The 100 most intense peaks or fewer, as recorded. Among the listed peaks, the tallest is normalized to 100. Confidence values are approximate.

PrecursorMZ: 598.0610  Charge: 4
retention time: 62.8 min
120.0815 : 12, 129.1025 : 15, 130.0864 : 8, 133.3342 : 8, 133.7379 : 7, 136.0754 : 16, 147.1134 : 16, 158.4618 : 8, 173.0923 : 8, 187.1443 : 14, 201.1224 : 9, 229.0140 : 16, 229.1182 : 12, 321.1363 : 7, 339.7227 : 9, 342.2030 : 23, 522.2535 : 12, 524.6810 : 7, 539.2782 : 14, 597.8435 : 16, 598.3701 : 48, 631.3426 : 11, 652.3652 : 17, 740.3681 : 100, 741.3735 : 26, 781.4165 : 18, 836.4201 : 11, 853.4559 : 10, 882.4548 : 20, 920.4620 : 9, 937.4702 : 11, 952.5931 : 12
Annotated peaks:
mz,ion
147.1134,y1 +K
539.2782,y4 +QTY
652.3652,y5 +L
781.4165,y6 +E
882.4548,y7 +T
836.4201,b7
937.4702,b8 +T
129.1025,y1-H2O
130.0864,y1-NH3
522.2535,y4-NH3
920.4620,b8-NH3
631.3426,b11-H2O^2
342.2030,LEV internal
136.0754,imm(Y)
Possible sequences:
* TQQHLEVTKVDVETELQTYK: good
Modifications: none
Molecular formula: C104H169N27O37
Calculated monoisotopic mass: 2388.2173 Da
Precursor mass error: -1.0 ppm
Explained intensity: 38%
Bond coverage: 7 of 19
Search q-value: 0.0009
Organism: Homo sapiens
Measured neutral mass: 2388.215 Da
Stretches of unproven order: T1-V7, K9-E13, Q17-Y19

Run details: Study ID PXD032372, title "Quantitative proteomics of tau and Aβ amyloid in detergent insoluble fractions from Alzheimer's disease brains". The sample originates from Homo sapiens. Sample conditions: material: frontal cortex; clinical group: Alzheimer's disease. The proteins had been digested by trypsin. The measurements used Orbitrap Eclipse as the mass spectrometer and HCD for fragmentation.